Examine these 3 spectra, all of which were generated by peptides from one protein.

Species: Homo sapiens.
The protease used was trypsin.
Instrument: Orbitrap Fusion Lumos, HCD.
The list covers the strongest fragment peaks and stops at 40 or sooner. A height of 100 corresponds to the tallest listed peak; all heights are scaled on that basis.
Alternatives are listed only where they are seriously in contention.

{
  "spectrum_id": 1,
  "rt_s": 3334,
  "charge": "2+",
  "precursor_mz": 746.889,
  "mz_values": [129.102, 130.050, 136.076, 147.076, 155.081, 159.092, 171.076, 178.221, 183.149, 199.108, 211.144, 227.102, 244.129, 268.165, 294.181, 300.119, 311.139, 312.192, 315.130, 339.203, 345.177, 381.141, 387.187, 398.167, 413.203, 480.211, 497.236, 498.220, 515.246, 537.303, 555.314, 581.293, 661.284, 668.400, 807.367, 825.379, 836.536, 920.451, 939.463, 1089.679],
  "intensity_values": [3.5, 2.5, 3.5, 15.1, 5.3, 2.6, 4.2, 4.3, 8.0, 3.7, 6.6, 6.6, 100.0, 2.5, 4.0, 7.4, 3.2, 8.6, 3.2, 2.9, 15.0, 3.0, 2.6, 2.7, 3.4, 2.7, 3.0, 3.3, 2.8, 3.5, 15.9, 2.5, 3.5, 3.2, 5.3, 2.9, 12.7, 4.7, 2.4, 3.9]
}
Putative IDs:
- QADTVYFLPITPQ, probability 99%
Peak annotations: 130.050 -> y1-17 | 136.076 -> Imm-Y | 147.076 -> y1 | 183.149 -> internal LP-28 | 199.108 -> internal TP | 211.144 -> internal LP | 227.102 -> y2-17 | 244.129 -> y2 | 294.181 -> internal PIT-18 | 311.139 -> internal YF | 312.192 -> internal PIT | 315.130 -> b3 | 345.177 -> y3 | 387.187 -> internal ADTV | 398.167 -> b4-18 | 497.236 -> b5-18 | 498.220 -> b5-17 | 515.246 -> b5 | 537.303 -> y5-18 | 555.314 -> y5 | 661.284 -> b6-17 | 668.400 -> y6 | 807.367 -> b7-18 | 825.379 -> b7 | 920.451 -> b8-18

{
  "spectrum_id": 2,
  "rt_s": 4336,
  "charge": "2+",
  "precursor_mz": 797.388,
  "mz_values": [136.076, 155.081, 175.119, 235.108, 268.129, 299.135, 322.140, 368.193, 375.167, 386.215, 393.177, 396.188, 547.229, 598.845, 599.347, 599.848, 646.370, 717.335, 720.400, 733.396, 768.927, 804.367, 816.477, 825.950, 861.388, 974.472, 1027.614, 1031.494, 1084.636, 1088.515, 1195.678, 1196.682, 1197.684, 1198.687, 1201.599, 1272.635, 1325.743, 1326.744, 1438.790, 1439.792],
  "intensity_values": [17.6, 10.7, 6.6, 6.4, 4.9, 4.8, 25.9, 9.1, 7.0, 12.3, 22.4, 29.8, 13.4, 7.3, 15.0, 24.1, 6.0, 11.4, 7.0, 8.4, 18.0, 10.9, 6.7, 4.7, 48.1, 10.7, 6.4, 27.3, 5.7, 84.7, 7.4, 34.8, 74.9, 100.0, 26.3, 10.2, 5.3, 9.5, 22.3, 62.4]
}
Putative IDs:
- SAYALGGLGSGIC(cam)PN(deam)R, probability 90%
Peak annotations: 136.076 -> Imm-Y | 175.119 -> y1 | 235.108 -> internal AY | 322.140 -> b3 | 375.167 -> b4-18 | 393.177 -> b4 | 547.229 -> y4 | 717.335 -> y6 | 804.367 -> y7 | 861.388 -> y8 | 974.472 -> y9 | 1031.494 -> y10 | 1088.515 -> y11 | 1201.599 -> y12 | 1272.635 -> y13

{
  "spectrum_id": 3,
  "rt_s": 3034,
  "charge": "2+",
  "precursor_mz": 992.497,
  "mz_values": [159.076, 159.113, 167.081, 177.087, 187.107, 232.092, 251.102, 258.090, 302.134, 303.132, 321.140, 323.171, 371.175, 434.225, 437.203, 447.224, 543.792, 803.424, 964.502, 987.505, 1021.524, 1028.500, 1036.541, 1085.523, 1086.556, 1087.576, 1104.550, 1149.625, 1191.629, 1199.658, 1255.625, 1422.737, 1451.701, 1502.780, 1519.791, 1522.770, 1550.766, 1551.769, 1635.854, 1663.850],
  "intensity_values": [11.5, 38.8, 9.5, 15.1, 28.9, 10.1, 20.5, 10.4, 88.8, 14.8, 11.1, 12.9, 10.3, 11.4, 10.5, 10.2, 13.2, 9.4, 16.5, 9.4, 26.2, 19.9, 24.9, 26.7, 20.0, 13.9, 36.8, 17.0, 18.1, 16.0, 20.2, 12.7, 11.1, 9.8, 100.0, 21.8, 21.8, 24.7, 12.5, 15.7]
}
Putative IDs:
- SVDYPC(cam)LLRPSYVLSGSA, probability 99%
Peak annotations: 159.076 -> y2-18 | 159.113 -> a2 | 177.087 -> y2 | 187.107 -> b2 | 232.092 -> internal SGS | 251.102 -> internal SY | 258.090 -> internal PC(cam) | 302.134 -> b3 | 303.132 -> y4-18 | 321.140 -> y4 | 371.175 -> internal PC(cam)L | 434.225 -> y5 | 447.224 -> internal PSYV | 1036.541 -> y10 | 1104.550 -> b9 | 1149.625 -> y11 | 1422.737 -> y13 | 1451.701 -> b12 | 1519.791 -> y14 | 1522.770 -> a13 | 1550.766 -> b13 | 1551.769 -> b13 M+1 | 1635.854 -> a14 | 1663.850 -> b14

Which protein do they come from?
Carbamoyl-phosphate synthase [ammonia], mitochondrial (CPS1, P31327).

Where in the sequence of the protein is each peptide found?
QADTVYFLPITPQ (478-490), SAYALGGLGSGICPNR (588-603), SVDYPCLLRPSYVLSGSA (1121-1138).

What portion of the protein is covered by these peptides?
covered=47; length=1500 residues; coverage=3%